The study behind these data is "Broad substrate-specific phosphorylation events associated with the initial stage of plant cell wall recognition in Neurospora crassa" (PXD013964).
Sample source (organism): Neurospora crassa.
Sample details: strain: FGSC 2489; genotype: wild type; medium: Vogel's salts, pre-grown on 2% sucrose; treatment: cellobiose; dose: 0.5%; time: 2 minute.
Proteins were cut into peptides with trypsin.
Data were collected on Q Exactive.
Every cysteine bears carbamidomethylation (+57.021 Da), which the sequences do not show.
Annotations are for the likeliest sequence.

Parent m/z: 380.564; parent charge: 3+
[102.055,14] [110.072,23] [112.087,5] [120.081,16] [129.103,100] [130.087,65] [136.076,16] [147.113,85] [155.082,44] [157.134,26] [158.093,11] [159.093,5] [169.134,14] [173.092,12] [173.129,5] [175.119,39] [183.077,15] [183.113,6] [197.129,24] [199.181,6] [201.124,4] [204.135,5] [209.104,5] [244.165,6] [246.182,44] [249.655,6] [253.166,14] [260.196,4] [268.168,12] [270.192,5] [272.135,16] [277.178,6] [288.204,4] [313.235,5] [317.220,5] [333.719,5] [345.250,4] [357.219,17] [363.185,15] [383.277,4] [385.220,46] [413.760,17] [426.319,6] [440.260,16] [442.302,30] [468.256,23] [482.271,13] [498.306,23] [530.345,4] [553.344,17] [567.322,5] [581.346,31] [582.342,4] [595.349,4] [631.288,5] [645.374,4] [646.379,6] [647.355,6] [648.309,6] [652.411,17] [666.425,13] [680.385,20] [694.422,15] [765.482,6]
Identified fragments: 147.113 [y1 +K], 246.182 [y2 +V], 345.250 [y3 +V], 173.129 [y3^2+], 442.302 [y4 +P], 357.219 [y6^2+ +RD], 413.760 [y7^2+ +I], 129.103 [y1-H2O], 130.087 [y1-NH3], 183.077 [b2-H2O], 102.055 [a1], 173.092 [a2], 383.277 [internal-IIR], 385.220 [internal-IRD], 468.256 [internal-RDPV], 482.271 [internal-IRDP], 498.306 [internal-IIRD], 112.087 [imm. R-NH3]
Putative IDs:
- EAIIRDPVVK | 99%
Mods: none
Molecular formula: C51H90N14O15
Theoretical neutral mass: 1138.6710 Da
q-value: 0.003
Taxon: Neurospora crassa